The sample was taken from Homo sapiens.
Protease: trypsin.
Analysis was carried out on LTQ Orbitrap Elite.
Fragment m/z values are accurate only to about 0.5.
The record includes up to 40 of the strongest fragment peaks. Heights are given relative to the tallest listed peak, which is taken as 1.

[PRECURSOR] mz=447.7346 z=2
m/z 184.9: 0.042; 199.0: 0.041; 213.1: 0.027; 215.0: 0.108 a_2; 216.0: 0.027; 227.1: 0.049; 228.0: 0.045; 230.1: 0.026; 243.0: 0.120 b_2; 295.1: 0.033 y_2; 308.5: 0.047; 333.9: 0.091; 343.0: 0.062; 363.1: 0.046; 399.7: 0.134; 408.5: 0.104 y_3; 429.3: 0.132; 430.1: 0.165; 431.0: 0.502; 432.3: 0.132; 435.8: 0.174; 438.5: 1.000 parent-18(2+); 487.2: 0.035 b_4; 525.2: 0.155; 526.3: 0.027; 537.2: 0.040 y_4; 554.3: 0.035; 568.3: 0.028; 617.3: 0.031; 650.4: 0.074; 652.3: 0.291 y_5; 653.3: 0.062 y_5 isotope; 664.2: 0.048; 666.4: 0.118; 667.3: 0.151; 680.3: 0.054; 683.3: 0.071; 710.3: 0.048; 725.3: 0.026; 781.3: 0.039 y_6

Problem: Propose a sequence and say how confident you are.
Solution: LEDELNR(+6.02)
P(correct): 98%
Could also be: none found

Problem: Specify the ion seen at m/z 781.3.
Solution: m/z 781.3: y_6, the last 6 residues (EDELNR), charge 1+.

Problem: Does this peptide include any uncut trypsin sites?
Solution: No missed cleavages.

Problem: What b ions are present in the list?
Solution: b2 and b4.

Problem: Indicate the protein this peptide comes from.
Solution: Desmoplakin (DSP, P15924), residues 1832 to 1838 (not unique: other genes encoding it, 2).